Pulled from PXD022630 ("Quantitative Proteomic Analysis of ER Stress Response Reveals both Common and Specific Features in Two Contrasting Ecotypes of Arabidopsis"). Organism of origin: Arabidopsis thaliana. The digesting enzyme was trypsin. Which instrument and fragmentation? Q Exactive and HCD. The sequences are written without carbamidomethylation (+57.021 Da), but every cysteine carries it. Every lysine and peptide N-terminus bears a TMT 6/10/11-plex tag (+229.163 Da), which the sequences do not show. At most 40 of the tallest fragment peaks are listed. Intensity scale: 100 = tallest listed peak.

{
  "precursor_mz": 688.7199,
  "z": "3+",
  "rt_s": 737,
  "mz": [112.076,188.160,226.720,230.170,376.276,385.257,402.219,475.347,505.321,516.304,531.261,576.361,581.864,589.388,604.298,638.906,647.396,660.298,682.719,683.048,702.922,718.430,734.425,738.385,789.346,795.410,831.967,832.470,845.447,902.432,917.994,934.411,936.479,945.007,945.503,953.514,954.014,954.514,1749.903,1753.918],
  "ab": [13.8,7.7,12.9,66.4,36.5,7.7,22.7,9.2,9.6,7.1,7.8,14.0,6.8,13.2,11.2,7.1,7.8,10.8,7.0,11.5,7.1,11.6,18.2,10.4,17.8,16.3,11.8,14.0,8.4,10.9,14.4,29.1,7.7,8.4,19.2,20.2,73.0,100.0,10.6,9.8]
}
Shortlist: {"GDEEELSKENVK": "good, 90%"}
Mods: only the fixed ones
Chemical formula: C80[13C]12H153N18[15N]3O31
Calculated monoisotopic mass: 2063.1355 Da
Mass error: +1.1 ppm
Order not shown by the fragments: G1-D2, S7-K8
Assigned peaks:
* 230.17 = tag ion
* 376.28 = y1
* 402.22 = b2
* 475.35 = y2
* 531.26 = b3
* 581.86 = y6²⁺
* 589.39 = y3
* 660.30 = b4
* 682.72 = prec-H2O³⁺
* 683.05 = prec-NH3³⁺
* 702.92 = y8²⁺
* 718.43 = y4
* 738.39 = b9²⁺
* 789.35 = b5
* 795.41 = b10²⁺
* 831.97 = y10²⁺
* 832.47 = y10²⁺+i
* 902.43 = b6